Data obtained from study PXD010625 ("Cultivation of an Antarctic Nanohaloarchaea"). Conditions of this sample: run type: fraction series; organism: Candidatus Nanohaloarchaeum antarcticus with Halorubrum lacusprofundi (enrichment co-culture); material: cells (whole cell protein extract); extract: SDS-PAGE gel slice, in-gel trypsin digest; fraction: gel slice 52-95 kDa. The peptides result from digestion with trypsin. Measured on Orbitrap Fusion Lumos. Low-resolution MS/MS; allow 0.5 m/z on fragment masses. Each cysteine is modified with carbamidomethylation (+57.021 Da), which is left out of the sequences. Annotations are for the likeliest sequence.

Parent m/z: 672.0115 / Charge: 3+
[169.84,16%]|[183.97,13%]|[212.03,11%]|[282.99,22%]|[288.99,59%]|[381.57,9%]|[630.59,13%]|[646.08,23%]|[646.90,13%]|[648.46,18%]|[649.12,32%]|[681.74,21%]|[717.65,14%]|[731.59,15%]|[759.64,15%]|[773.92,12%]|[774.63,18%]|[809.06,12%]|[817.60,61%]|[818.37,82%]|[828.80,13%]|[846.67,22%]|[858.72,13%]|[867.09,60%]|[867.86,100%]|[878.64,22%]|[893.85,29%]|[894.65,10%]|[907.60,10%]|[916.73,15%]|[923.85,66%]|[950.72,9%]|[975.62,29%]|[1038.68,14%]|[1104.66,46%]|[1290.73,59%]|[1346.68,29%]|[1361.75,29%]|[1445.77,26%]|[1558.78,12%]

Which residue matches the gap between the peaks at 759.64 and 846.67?
The gap equals 87.03 and corresponds to serine (S), which has a residue mass of 87.03.

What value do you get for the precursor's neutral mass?
From (m/z − 1.00728) × 3 we get 2013.013 Da.

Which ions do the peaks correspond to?
759.64: y6 | 846.67: y7 | 975.62: y8 | 1104.66: y9 | 1290.73: y10 | 646.08: y10++ | 1361.75: y11 | 681.74: y11++ | 773.92: y13++ | 817.60: y14++ | 867.09: y15++ | 923.85: y16++ | 648.46: y17+++

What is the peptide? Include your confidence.
APIVSNAAWEESLKDDIR (confidence 99%)

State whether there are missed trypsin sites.
It contains 1, located after K14.